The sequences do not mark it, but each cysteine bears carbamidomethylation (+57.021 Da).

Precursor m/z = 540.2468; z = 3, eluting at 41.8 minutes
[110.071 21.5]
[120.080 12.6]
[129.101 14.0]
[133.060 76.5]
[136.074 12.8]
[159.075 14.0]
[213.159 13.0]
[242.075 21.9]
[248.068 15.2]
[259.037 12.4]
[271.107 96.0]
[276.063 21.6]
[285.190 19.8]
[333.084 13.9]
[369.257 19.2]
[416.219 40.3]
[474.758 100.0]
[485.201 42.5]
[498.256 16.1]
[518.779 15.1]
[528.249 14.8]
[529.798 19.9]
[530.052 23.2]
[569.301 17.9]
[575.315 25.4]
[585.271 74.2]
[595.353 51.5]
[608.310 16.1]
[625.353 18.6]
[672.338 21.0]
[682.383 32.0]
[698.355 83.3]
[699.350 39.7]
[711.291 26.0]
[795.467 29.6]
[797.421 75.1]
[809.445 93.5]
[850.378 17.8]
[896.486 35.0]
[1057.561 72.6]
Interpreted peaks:
m/z 528.249: y(4)
m/z 585.271: y(5) +G
m/z 698.355: y(6) +L
m/z 797.421: y(7) +V
m/z 896.486: y(8) +V
m/z 608.310: y(10)++ +TW[Dioxidation]
m/z 672.338: y(12)++ +GA
m/z 276.063: b(2) +DC
m/z 333.084: b(3) +G
m/z 248.068: a(2)
m/z 110.071: immonium H
Peptide: DCGATW[Dioxidation]VVLGHSER
Match probability: 85%
PTMs: dioxidation on W6
From protein: Triosephosphate isomerase (TPI1, P60174)
Location: 86-99
Measured neutral mass: 1617.719 Da

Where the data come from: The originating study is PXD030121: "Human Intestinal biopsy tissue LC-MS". Sample organism: Homo sapiens. Biopsy ground in liquid nitrogen, TCA/acetone precipitation, urea solubilisation, reduction/alkylation, trypsin digestion; EASY-nLC 1200 nanoflow LC, Orbitrap Exploris 480, label-free. The sample: material: colon biopsy tissue; clinical group: severe ulcerative colitis; treatment: none (no infliximab history). Digestion: trypsin. Instrument: Orbitrap Exploris 480; fragmentation: HCD.